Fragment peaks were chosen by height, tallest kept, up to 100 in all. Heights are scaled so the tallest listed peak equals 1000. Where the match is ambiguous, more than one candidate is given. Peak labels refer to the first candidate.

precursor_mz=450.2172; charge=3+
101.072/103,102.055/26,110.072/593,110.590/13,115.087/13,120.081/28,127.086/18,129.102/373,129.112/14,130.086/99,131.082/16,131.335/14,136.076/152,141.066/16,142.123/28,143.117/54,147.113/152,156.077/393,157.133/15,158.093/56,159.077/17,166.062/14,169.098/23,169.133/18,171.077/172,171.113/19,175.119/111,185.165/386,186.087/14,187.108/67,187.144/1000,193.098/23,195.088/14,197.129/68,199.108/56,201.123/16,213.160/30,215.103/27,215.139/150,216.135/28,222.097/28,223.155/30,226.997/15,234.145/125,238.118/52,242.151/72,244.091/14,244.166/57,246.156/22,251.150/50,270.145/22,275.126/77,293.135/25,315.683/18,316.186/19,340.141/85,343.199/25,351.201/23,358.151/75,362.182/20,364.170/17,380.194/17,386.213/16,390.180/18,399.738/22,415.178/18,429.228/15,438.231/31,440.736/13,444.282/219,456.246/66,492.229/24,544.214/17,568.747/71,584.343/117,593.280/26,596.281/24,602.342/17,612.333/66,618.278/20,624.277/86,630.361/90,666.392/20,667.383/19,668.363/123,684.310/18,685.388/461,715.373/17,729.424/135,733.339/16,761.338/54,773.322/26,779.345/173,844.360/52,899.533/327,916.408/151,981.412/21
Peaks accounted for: y1 +H = 156.077 | y2 +H = 293.135 | y3 +A = 364.170 | y5 +GA = 492.229 | y6 +T = 593.280 | y8 +GE = 779.345 | y8^2+ = 390.180 | y9 +H = 916.408 | y11^2+ +GY = 568.747 | y12^2+ +V = 618.278 | b2 +LV = 213.160 | y2-H2O = 275.126 | y8-H2O = 761.338 | a2 = 185.165 | int(GYH) = 358.151 | immonium E = 102.055 | immonium H = 110.072 | immonium Y = 136.076
Best candidate: LVGYHGETGAAHH
Assignment confidence: 99%
Modifications: none
Matched intensity: 29%
Backbone bonds with an ion: 9 of 12
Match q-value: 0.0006
Source protein: ATP synthase subunit g (BJF96_g679, A0AA44WR05)
Observed mass: 1347.630 Da
Order taken from the database: G3-Y4, G6-E7, G9-A10

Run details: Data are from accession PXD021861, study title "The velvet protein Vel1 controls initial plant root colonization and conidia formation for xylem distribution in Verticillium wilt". Sample origin: Verticillium dahliae JR2. Sample details: strain: JR2; material: mycelium; medium: potato dextrose medium; time: 72 h growth; extract: GFP-Trap affinity pull-down. The sample was digested using trypsin. The peptides were measured on Q Exactive HF. Fragment peaks have been charge-reduced to 1+ wherever their charge could be determined.